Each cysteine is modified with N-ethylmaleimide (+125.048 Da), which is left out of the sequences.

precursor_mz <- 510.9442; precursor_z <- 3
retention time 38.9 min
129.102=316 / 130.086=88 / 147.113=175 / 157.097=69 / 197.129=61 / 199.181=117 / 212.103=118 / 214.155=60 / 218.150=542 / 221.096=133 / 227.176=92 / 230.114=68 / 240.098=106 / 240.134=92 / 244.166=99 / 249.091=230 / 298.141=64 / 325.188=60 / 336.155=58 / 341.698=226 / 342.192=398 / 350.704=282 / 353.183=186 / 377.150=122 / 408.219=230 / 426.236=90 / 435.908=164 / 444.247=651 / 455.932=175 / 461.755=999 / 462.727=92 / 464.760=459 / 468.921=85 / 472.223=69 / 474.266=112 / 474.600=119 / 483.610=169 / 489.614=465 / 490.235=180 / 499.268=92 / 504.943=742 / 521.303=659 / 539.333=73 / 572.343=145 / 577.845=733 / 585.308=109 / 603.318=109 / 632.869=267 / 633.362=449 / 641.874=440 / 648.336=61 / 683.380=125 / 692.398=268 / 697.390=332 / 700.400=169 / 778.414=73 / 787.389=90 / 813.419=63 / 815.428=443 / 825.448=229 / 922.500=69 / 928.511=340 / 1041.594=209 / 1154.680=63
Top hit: M(ox)TQLLLDQKPEAK [secure, 99%]
Mods: oxidation on M1 | Precursor error: -1.0 ppm | Matched intensity: 74% | Backbone bonds with an ion: 11 of 12 | Residues the ladder does not order: P10-E11
What each peak is: precursor-H2O^3+ 504.943, y10^2+ 577.845, y9^2+ 521.303, y4 444.247, y2 218.150, precursor-CH4SO^3+ 489.614, y8^2+ 464.760, y11-NH3^2+ 633.362, y7 815.428, y11^2+ 641.874, y6-NH3^2+ 342.192, y8 928.511, y1-H2O 129.102, y6^2+ 350.704, y12^2+ 692.398, y11-H2O^2+ 632.869, b2 249.091, y7^2+ 408.219, y6-H2O^2+ 341.698, y9 1041.594, b4 490.235, y1 147.113, y6 700.400, y5 572.343, a2 221.096, y6-NH3 683.380, b3 377.150, internal TQ-H2O 212.103, internal LL-CO 199.181, b5-H2O 585.308, b5 603.318, internal LL 227.176, y4-H2O 426.236, y1-NH3 130.086, b4-H2O 472.223, internal TQ 230.114, internal PEA 298.141, y10 1154.680, b7-H2O 813.419, b11-H2O^2+ 648.336

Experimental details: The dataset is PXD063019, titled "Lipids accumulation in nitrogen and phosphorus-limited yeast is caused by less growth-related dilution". The study's record names Yarrowia lipolytica and Rhodotorula toruloides. Sample details: strain: IFO0880; material: cells; method: label-free data-dependent acquisition, Orbitrap Fusion Lumos. The enzyme used for digestion was trypsin. Spectra were acquired by HCD fragmentation.